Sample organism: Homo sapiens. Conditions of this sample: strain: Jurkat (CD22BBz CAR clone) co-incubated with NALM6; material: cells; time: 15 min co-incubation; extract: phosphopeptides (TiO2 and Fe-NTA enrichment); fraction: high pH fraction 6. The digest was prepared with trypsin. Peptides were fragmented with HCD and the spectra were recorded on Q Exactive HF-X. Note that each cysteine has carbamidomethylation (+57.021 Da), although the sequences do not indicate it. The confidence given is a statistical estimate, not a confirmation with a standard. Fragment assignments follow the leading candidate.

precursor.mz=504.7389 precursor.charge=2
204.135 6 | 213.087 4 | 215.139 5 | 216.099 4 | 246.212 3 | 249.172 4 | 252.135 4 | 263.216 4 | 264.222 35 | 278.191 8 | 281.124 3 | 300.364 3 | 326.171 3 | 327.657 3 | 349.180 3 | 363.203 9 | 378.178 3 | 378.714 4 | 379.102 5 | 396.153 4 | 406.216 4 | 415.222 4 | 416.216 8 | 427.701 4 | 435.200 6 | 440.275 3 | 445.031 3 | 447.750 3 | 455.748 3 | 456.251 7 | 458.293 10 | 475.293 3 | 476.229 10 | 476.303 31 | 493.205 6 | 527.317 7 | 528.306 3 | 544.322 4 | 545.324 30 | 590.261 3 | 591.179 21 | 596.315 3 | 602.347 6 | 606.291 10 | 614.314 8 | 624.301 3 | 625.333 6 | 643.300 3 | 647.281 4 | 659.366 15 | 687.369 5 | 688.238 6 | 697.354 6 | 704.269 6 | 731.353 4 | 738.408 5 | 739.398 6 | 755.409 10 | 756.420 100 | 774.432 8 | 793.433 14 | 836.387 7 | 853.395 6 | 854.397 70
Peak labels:
264.222  y2
476.303  y4
643.300  y5
854.397  y7
427.701  y7^2+
476.229  y8^2+
252.135  b3
246.212  y2-H2O
458.293  y4-H2O
545.324  y5-H3PO4
659.366  y6-H3PO4
756.420  y7-H3PO4
836.387  y7-H2O
378.714  y7-H3PO4^2+
435.200  b5-H3PO4
647.281  b7-H3PO4
455.748  precursor-H3PO4^2+
213.087  int. PD
326.171  int. PDL
379.102  int. PNS(+79.97)
591.179  int. PNS(+79.97)PD
688.238  int. PPNS(+79.97)PD
704.269  int. PNS(+79.97)PDL
Shortlist:
- GPPNS(+79.97)PDLK(+4.03) [0.99]
Molecular formula: C40H62[2H]4N11O17P; Calculated monoisotopic mass: 1007.4627 Da; Error: +0.6 ppm; Share of listed intensity explained: 64%; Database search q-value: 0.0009; From protein: Rho guanine nucleotide exchange factor 18 (ARHGEF18, Q6ZSZ5); Protein positions: 944-952; Taxon: Homo sapiens; Order taken from the database: P6-D7, L8-K9